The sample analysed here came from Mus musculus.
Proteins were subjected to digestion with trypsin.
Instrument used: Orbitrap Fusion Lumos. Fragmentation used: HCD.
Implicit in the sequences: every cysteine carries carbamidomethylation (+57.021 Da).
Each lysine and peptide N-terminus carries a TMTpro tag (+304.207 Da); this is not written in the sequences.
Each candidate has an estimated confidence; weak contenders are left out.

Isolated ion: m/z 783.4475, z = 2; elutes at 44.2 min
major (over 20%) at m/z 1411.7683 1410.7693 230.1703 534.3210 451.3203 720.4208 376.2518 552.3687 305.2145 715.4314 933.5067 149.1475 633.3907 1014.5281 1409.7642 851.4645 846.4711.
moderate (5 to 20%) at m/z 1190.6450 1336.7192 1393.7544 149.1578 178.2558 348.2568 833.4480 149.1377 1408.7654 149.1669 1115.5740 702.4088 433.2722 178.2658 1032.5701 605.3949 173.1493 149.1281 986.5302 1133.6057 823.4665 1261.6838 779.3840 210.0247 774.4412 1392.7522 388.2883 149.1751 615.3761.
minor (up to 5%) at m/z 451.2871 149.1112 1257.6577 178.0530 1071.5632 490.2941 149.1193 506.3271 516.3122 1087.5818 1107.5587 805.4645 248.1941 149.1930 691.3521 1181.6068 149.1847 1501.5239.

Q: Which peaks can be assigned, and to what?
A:
| m/z | ion |
|---|---|
| 451.3203 | y1+ |
| 552.3687 | y2+ |
| 715.4314 | y3+ |
| 846.4711 | y4+ |
| 933.5067 | y5+ |
| 1032.5701 | y6+ |
| 1190.6450 | y8+ |
| 376.2518 | b1+ |
| 433.2722 | b2+ |
| 534.3210 | b3+ |
| 633.3907 | b4+ |
| 720.4208 | b5+ |
| 851.4645 | b6+ |
| 1014.5281 | b7+ |
| 1115.5740 | b8+ |
| 516.3122 | b3-H2O+ |
| 615.3761 | b4-H2O+ |
| 702.4088 | b5-H2O+ |
| 833.4480 | b6-H2O+ |
| 348.2568 | a1+ |
| 506.3271 | a3+ |
| 605.3949 | a4+ |
| 823.4665 | a6+ |
| 986.5302 | a7+ |
| 1087.5818 | a8+ |
| 774.4412 | prec-H2O++ |
| 305.2145 | cleaved tag |

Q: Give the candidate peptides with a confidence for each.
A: AGTVSMYTK, 99%

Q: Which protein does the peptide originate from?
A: NAD(P) transhydrogenase, mitochondrial (Nnt, Q61941), residues 463 to 471.

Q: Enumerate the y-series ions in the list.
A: y1, y2, y3, y4, y5, y6 and y8.

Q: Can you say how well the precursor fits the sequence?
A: The computed m/z is 783.4463; the error is therefore +1.6 ppm.

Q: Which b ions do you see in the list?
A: b1, b2, b3, b4, b5, b6, b7 and b8.